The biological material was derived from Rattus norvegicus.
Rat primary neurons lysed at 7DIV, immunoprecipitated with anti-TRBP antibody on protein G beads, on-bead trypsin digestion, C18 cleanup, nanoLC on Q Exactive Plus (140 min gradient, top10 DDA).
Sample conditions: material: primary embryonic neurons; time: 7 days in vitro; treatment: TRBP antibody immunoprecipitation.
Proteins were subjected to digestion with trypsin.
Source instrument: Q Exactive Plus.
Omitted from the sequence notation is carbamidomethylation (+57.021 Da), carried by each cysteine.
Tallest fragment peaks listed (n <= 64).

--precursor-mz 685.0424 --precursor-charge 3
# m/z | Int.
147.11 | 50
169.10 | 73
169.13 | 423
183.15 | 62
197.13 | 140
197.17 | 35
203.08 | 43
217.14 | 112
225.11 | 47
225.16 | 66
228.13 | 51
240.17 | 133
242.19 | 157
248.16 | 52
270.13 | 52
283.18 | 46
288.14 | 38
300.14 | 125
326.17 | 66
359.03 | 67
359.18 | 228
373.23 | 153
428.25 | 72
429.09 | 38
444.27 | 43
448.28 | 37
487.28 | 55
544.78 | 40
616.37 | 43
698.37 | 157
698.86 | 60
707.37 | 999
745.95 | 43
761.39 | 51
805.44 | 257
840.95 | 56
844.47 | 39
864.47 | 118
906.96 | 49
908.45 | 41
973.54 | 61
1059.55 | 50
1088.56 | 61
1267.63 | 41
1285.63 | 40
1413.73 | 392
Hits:
1. LKMAPVPLDDSNRPASLTK (prob. 99%)
Modifications: none | Monoisotopic mass: 2052.1038 Da | Precursor error: +0.8 ppm | Bond coverage: 10 of 18 | Neutral mass: 2052.105 Da | Order not fixed by the main ion series: L1-K2, P5-V6, P7-D9, S11-R13, P14-A15, S16-L17
Peak identities:
707.37  y13²⁺
169.13  int(PV-CO)
1413.73  y13
805.44  y15²⁺
698.37  y13-H2O²⁺
242.19  b2
373.23  b3
197.13  int(PV)
300.14  int(MAP)
169.10  int(AP)
326.17  int(PLD)
225.16  b2-NH3
973.54  y9
1088.56  y10
698.86  y13-NH3²⁺
840.95  y16²⁺
487.28  y9²⁺
248.16  y2
147.11  y1
444.27  b4
616.37  y6
203.08  int(MA)
544.78  y10²⁺
448.28  y4